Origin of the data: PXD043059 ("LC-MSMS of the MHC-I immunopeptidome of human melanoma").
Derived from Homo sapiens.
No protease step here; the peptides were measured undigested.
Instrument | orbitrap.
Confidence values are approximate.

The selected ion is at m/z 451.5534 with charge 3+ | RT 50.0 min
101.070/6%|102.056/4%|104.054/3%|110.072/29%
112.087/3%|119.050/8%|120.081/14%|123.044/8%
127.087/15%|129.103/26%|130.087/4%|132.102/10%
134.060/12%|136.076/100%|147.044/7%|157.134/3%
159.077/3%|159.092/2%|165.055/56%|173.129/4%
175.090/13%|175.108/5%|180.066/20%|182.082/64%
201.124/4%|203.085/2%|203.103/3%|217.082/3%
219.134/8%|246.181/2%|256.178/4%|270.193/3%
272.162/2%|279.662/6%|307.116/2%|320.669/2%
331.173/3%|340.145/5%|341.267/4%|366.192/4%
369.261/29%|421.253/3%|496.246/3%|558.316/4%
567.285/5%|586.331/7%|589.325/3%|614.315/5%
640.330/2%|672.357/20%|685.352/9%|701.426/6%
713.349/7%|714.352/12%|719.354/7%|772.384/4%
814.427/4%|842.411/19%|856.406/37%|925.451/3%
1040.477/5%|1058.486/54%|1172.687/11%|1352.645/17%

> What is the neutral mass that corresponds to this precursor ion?
The calculation (m/z − 1.00728) × 3 returns 1351.638 Da.

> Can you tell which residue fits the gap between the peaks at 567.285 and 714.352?
The peaks are 147.067 apart, matching phenylalanine (F) with residue mass 147.068.

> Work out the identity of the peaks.
y1 +Y at 182.082; b2 +AM at 203.085; b3 +H at 340.145; b4 +R at 496.246; b5 +A at 567.285; b6 +F at 714.352; b7 +Q at 842.411; b9 +TD at 1058.486; b8-H2O at 925.451; b9-H2O at 1040.477; a2 at 175.090; precursor at 1352.645; internal TD at 217.082; imm(Q) at 101.070; imm(M) at 104.054; imm(H) at 110.072; imm(R-NH3) at 112.087; imm(F) at 120.081; imm(Y) at 136.076

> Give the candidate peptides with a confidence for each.
1) AMHRAFQTDLY (99%)